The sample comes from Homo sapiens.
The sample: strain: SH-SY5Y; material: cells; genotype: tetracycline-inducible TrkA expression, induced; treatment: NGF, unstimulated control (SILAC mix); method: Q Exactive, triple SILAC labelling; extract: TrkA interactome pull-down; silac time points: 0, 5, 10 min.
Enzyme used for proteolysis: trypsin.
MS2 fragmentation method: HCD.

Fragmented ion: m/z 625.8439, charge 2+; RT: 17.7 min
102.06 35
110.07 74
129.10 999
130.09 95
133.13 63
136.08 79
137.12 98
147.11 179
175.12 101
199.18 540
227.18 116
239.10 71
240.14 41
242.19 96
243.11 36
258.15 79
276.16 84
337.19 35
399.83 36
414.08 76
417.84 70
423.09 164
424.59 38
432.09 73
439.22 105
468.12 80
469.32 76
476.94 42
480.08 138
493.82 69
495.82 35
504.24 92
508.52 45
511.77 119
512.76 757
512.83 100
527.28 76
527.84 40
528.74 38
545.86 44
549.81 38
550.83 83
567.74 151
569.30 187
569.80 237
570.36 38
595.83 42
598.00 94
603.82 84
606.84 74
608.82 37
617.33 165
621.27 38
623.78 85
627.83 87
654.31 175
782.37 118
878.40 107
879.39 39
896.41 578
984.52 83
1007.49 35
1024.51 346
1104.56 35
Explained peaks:
  147.11 y(1) +K
  276.16 y(2) +E
  439.22 y(3) +Y
  654.31 y(5) +SQ
  782.37 y(6) +Q
  896.41 y(7) +N
  1024.51 y(8) +K
  512.76 y(8)++
  569.30 y(9)++ +L
  227.18 b(2) +LL
  469.32 b(4) +KN
  1104.56 b(9)
  129.10 y(1)-H2O
  130.09 y(1)-NH3
  258.15 y(2)-H2O
  878.40 y(7)-H2O
  879.39 y(7)-NH3
  1007.49 y(8)-NH3
  504.24 y(8)-NH3++
  199.18 a(2)
  617.33 parent-NH3++
  242.19 int. LK
  243.11 int. NQ
  102.06 immonium E
  136.08 immonium Y
  569.80 y(9)++ iso1
Plausible peptides: {"LLKNQSQYEK": "secure, 99%"}
Modified residues: none; Intensity explained: 67%; Bond coverage: 8 of 9; Protein: Kinesin-like protein KIF21A (KIF21A, Q7Z4S6); Species: Homo sapiens; Stretches of unproven order: S6-Q7